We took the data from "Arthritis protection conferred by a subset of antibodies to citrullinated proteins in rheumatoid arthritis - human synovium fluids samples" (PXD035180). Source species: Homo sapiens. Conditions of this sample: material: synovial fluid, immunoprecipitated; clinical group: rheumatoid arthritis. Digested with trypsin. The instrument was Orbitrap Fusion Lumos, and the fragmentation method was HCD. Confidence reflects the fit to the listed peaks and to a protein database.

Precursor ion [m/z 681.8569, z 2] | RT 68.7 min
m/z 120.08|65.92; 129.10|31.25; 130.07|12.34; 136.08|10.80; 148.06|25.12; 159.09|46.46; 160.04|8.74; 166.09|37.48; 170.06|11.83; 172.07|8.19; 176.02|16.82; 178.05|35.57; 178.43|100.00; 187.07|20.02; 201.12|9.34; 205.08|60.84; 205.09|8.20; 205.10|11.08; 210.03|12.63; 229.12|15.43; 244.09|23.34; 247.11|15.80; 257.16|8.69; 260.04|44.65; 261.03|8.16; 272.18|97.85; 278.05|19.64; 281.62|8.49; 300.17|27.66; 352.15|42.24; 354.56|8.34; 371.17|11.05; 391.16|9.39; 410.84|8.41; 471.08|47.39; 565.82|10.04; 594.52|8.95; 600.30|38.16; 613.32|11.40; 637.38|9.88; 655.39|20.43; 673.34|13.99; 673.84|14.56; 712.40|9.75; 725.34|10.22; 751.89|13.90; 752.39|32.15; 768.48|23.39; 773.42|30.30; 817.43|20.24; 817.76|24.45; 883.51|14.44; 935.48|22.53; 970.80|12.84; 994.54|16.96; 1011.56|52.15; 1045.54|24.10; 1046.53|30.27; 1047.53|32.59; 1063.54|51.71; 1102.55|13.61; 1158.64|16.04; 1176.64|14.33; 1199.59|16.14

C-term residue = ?
Glutamate, i.e. E.

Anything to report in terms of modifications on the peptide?
No modification to report.

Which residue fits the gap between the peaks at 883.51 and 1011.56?
Gap: 128.05 | Match: glutamine (Q) | Residue mass: 128.06

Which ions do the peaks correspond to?
m/z 272.18: a(2)
m/z 120.08: imm. F
m/z 205.08: y(2)
m/z 1011.56: b(8)
m/z 1063.54: y(9)
m/z 159.09: imm. W
m/z 352.15: y(3)
m/z 1047.53: y(9)-17 isotope
m/z 1046.53: y(9)-17
m/z 300.17: b(2)
m/z 148.06: y(1)
m/z 1045.54: y(9)-18
m/z 768.48: b(6)
m/z 244.09: DQ internal
m/z 935.48: y(8)
m/z 655.39: b(5)
m/z 187.07: y(2)-18
m/z 994.54: b(8)-17
m/z 1158.64: b(9)
m/z 229.12: ID internal
m/z 673.84: precursor-17^2+ isotope
m/z 883.51: b(7)
m/z 1176.64: y(10)
m/z 673.34: precursor-17^2+
m/z 205.10: FG internal
m/z 637.38: b(5)-18
m/z 391.16: DQF internal
m/z 201.12: ID-28 internal
m/z 257.16: QK internal

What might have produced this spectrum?
WIQKVIDQFGE
Conf.: secure

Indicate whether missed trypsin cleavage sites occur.
The peptide has 1, after K4.

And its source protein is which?
Prothrombin (F2, P00734), residues 612 to 622.